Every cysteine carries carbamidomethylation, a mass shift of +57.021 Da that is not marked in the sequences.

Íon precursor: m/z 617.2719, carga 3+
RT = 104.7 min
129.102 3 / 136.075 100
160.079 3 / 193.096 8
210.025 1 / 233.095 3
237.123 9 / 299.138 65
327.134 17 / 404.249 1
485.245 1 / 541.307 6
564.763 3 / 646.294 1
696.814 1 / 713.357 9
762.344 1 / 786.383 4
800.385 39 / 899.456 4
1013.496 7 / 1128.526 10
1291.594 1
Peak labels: y4+ 404.249, y5+ 541.307, y7+ 713.357, y8+ 800.385, y9+ 899.456, y10+ 1013.496, y11+ 1128.526, y11++ 564.763, y12+ 1291.594, y12++ 646.294, y13++ 696.814, y14++ 762.344, b2+ 327.134, y1-H2O+ 129.102, a2+ 299.138, MT internal 233.095, immonium Y 136.075
Rank 1: YYMTYDNVSGDHSGLK
ID confidence: 85%
Also possible: YYMTYDNVSGDHSGIK, probability 10%
PTMs: none; Theoretical neutral mass: 1848.7989 Da; Share of listed intensity explained: 91%; Bonds covered: 10 of 15; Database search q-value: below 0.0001; Protein match: Outer membrane protein H1 (oprH, Q88NM2); Position in protein: 78-93; Organism: Pseudomonas putida; Observed mass: 1848.794 Da; Order not shown by the fragments: G10-D11, S13-K16

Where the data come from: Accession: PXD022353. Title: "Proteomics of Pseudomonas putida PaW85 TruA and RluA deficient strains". Sample source (organism): Pseudomonas putida KT2440. Experimental condition: strain: PaW85 (KT2440 isogenic); material: whole cells; genotype: rluA deletion; medium: M9 glucose + casamino acids; time: mid-log phase. Digestion enzyme: trypsin. Data were collected on LTQ Orbitrap XL.